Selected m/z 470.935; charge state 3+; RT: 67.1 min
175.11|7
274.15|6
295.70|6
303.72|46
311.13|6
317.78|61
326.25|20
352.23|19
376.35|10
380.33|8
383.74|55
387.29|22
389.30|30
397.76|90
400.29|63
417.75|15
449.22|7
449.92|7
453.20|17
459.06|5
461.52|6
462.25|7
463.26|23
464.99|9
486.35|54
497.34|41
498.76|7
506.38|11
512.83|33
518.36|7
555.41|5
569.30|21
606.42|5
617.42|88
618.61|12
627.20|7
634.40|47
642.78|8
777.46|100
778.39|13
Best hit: [TMT6plex]-GLPHC[Carbamidomethyl]MVIVR, 99%
Modifications: a TMT 6/10/11-plex tag on the N-terminus and carbamidomethylation on C5
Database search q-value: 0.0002
From protein: F-box/LRR-repeat protein 12 (FBXL12, Q9NXK8)
Taxon: Homo sapiens
Residues the ladder does not order: G1-L2
Fragment ions:
m/z 175.11: y1
m/z 274.15: y2
m/z 317.78: b4^2+
m/z 387.29: y3
m/z 389.30: y6^2+
m/z 397.76: b5^2+
m/z 400.29: b2
m/z 463.26: b6^2+
m/z 464.99: p-H2O^3+
m/z 486.35: y4
m/z 497.34: b3
m/z 506.38: y8^2+
m/z 512.83: b7^2+
m/z 569.30: b8^2+
m/z 606.42: a4
m/z 617.42: y5
m/z 618.61: y5 13C
m/z 634.40: b4
m/z 777.46: y6
m/z 778.39: y6 13C

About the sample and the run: The sample originates from Homo sapiens. Conditions of this sample: run type: fraction series; strain: Jurkat; material: cells; health: T-cell acute lymphoblastic leukemia cell line; time: 4 hours; tmt channels: vehicle (DMSO) x3, ALV1 1 µM, ALV2 1 µM; fraction: 15. The protein sample was treated with trypsin for digestion. The mass spectrometer used was Orbitrap Fusion Lumos, with CID as the fragmentation method. Low-resolution MS/MS; allow 0.5 m/z on fragment masses.